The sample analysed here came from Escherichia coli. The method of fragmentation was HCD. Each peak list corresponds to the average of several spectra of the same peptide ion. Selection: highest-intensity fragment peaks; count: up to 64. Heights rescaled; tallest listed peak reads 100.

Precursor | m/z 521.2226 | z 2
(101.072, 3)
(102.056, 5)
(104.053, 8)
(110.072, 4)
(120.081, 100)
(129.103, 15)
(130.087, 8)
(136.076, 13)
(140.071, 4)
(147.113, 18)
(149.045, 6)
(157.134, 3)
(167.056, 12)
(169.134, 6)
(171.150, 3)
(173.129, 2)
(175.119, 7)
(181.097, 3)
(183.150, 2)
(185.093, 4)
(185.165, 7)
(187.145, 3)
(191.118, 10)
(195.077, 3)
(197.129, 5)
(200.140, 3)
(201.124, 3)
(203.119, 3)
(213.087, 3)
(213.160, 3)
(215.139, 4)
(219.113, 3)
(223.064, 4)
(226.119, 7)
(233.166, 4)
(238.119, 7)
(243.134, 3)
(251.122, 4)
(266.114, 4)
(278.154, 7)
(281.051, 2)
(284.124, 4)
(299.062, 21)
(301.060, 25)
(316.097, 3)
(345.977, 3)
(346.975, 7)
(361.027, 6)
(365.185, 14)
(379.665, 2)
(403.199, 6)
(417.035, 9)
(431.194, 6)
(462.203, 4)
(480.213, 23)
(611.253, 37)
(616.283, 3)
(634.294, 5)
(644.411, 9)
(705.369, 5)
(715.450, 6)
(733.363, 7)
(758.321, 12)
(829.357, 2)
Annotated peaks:
147.113 y1 +K
278.154 y2 +M
365.185 y3 +S
480.213 y4 +D
611.253 y5 +M
758.321 y6 +F
379.665 y6^2
829.357 y7 +A
213.087 b2 +Q[-17.0265]T
284.124 b3 +A
431.194 b4 +F
129.103 y1-H2O
130.087 y1-NH3
462.203 y4-H2O
195.077 b2-H2O
266.114 b3-H2O
185.093 a2
403.199 a4
191.118 int AF-CO
219.113 int AF
104.053 imm M
120.081 imm F
Top hit: Q[-17.0265]TAFMDSMK (confident)
Modifications: cyclisation to pyroglutamate on Q1
Formula: C44H68N10O15S2
Explained intensity: 55%
Bond coverage: 7 of 8
Source protein: Peptidase B (pepB, P37095)
Position in protein: 208-216
Species: Escherichia coli
Residues whose order the peaks leave open: Q1-T2